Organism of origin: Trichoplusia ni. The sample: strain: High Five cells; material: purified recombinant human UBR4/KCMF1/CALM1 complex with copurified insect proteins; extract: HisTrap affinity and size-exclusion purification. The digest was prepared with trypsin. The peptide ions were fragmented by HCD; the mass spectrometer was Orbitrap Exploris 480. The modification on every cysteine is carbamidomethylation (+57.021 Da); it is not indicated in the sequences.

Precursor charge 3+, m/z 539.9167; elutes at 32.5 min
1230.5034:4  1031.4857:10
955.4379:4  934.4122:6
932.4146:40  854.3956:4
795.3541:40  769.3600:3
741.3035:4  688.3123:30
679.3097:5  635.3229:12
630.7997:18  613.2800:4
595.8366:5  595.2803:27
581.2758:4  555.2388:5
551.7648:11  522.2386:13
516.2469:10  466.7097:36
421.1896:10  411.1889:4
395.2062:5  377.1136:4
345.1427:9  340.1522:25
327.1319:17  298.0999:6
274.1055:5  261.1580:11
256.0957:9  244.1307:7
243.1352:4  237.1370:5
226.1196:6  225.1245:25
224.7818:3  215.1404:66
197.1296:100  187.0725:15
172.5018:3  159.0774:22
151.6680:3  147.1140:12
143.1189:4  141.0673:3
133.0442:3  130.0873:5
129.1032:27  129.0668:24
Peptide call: EIDASAVHCLTCNK, probability 0.99
Modifications: only the fixed ones
Calculated mass: 1616.7287 Da
Intensity explained: 71%
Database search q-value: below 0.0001
From protein: Uncharacterized protein LOC113494730 (LOC113494730, A0A7E5VL01)
Protein positions: 166-179
Organism: Trichoplusia ni
Measured neutral mass: 1616.728 Da
Stretches of unproven order: E1-I2
Annotated peaks: 129.10: y1-H2O+; 130.09: y1-NH3+; 133.04: immonium C(cam); 141.07: AS-H2O internal; 147.11: y1+; 159.08: AS internal; 187.07: DA internal; 215.14: a2+; 225.12: b2-H2O+; 237.14: VH internal; 243.14: b2+; 244.13: y2-NH3+; 256.10: DAS-H2O internal; 261.16: y2+; 274.11: DAS internal; 298.10: HC internal; 340.15: b3-H2O+; 345.14: DASA internal; 395.21: SAVH internal; 411.19: b4-H2O+; 421.19: y3+; 466.71: y7++; 516.25: y8++; 522.24: y4+; 551.76: y9++; 595.28: y10++; 630.80: y11++; 635.32: y5+; 688.31: y12++; 795.35: y6+; 932.41: y7+; 1031.49: y8+